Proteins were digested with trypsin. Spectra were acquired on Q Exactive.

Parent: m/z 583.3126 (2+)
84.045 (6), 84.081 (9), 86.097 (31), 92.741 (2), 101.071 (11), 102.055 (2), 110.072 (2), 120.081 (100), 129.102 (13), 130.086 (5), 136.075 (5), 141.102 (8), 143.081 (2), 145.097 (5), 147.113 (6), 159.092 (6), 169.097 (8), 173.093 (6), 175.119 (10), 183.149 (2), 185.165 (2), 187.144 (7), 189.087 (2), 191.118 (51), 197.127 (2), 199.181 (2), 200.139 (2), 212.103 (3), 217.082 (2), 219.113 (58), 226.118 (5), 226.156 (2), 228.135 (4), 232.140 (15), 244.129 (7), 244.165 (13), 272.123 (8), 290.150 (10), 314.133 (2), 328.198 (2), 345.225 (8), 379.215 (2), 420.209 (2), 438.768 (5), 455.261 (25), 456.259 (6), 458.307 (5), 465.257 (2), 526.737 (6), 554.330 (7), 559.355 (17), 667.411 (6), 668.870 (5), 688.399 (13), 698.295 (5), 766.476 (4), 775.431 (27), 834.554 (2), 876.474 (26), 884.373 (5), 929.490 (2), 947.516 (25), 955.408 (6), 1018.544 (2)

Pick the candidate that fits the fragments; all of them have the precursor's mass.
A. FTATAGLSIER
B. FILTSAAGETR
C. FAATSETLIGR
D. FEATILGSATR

Which one? C, FAATSETLIGR.

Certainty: high
Peak annotations: 84.05 -> imm E-18, 86.10 -> imm L/I, 102.06 -> imm E, 120.08 -> imm F, 143.08 -> internal AA, 145.10 -> internal AT-28, 173.09 -> internal AT, 175.12 -> y1, 189.09 -> internal TS, 191.12 -> a2, 217.08 -> internal SE, 219.11 -> b2, 226.12 -> internal AAT-18, 232.14 -> y2, 244.13 -> internal AAT, 290.15 -> b3, 328.20 -> y3-17, 345.23 -> y3, 379.22 -> y7-18^2, 458.31 -> y4, 465.26 -> y9-18^2, 559.36 -> y5, 688.40 -> y6, 775.43 -> y7, 876.47 -> y8, 947.52 -> y9, 1018.54 -> y10
Probable second peptide in the scan: DGVQVIVPNPK [z=2] - 147.11 -> y1, 244.17 -> y2, 272.12 -> b3, 455.26 -> y4, 554.33 -> y5, 667.41 -> y6